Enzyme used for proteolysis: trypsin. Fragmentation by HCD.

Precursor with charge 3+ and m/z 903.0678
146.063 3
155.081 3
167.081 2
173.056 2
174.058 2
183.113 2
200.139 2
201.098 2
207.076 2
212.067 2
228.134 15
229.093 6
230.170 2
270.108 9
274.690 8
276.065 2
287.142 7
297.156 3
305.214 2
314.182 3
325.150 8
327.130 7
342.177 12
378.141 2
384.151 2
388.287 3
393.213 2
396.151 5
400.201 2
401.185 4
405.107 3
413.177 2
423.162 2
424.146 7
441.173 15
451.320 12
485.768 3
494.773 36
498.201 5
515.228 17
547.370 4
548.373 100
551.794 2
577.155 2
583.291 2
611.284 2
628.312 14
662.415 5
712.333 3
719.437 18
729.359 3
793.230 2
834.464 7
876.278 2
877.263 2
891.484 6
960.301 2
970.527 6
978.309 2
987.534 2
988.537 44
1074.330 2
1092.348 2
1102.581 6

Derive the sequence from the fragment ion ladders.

With a charge of 3+, the precursor at m/z 903.0678 amounts to 2706.182 Da as a neutral molecule.

In the y series, reading runs from the C-terminus and begins at water plus a proton (19.018):
y1 451.320: +432.302 = K(+304.21)
y2 548.373: +97.053 = P
y3 662.415: +114.042 = N
y4 719.437: +57.022 = G
y5 834.464: +115.027 = D
y6 891.484: +57.020 = G
y7 988.537: +97.053 = P
y8 1102.581: +114.044 = N
Subtract the last y ion from the whole peptide (MH+): 1604.61 = an unread stretch

b series (read from the N-terminus; start 1.007, a proton):
b1 174.058: +173.051 = M with the terminal +42.01
b2 287.142: +113.084 = L/I
b3 401.185: +114.043 = N
b4 515.228: +114.043 = N
b5 628.312: +113.084 = L/I
b6 729.359: +101.047 = T

Between the cleavages of b 729.359 and y 1102.581, by the precursor mass: 876.26 = an unread stretch

Combined: [Acetyl]-MLNNLT<876.26>NPGDGNPK[TMTpro]. These steps give only the mass of each gap. Mass does not tell L from I, so L stands for either.

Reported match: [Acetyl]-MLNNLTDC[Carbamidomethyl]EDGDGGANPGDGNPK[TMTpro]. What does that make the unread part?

876.26 Da is DC[Carbamidomethyl]EDGDGGA, whose residues add up to 876.256.
The whole peptide comes to 2706.182 Da, against 2706.182 measured.

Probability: 99%
Peak labels: a1 (146.063), internal-PG (155.081), internal-DG (173.056), b1 (174.058), internal-LN-CO (200.139), internal-NN-CO (201.098), internal-LN (228.134), internal-NN (229.093), internal-PGD (270.108), y2^2 (274.690), internal-DC[Carbamidomethyl] (276.065), b2 (287.142), intact tag (305.214), internal-PGDG (327.130), internal-LNN (342.177), internal-NPGD (384.151), b3 (401.185), internal-DC[Carbamidomethyl]E (405.107), internal-PGDGN (441.173), y1 (451.320), y7-H2O^2 (485.768), y7^2 (494.773), b4-NH3 (498.201), b4 (515.228), y2 (548.373), y8^2 (551.794), b5-NH3 (611.284), b5 (628.312), y3 (662.415), b6-NH3 (712.333), y4 (719.437), b6 (729.359), y5 (834.464), y6 (891.484), y7-H2O (970.527), y7 (988.537), y8 (1102.581)